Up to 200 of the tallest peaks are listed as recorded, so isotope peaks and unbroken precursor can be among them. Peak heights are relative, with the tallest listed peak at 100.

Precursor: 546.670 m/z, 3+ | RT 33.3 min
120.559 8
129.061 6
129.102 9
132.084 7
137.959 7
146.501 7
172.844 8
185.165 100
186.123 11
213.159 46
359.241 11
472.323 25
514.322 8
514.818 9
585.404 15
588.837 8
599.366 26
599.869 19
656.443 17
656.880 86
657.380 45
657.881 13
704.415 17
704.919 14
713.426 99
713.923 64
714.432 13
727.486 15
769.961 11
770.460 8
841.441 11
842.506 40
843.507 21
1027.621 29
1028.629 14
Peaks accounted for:
185.165,a_2+
713.426,y_14++
656.880,y_13++
713.923,y_14++ iso1
213.159,b_2+
657.380,y_13++ iso1
842.506,y_8+
1027.621,y_10+
599.366,y_12++
472.323,y_4+
843.507,y_8+ iso1
599.869,y_12++ iso1
704.415,y_14-H2O++
656.443,y_6+
727.486,y_7+
585.404,y_5+
704.919,y_14-H2O++ iso1
1028.629,y_10+ iso1
657.881,y_13++ iso2
769.961,y_15++
186.123,internal GK
359.241,y_3+
514.322,y_10++
770.460,y_15++ iso1
Peptide matches:
  VILN[Deamidated]GLGKDAALIIAR - firm, 99%
Monoisotopic mass: 1636.9876 Da
Bonds covered: 11 of 15
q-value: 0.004
Protein: GGGtGRT protein (CPZ25_016665, A0A4V1GMD3)
Protein's organism: Eubacterium maltosivorans
Measured neutral mass: 1636.988 Da
Order taken from the database: G5-L6, G7-K8, I14-R16

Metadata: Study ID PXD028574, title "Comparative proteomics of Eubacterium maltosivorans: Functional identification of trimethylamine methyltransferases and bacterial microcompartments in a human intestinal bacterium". The sample under study is from Eubacterium maltosivorans. Protein cleavage by trypsin. Measured on Orbitrap Exploris 480 (HCD).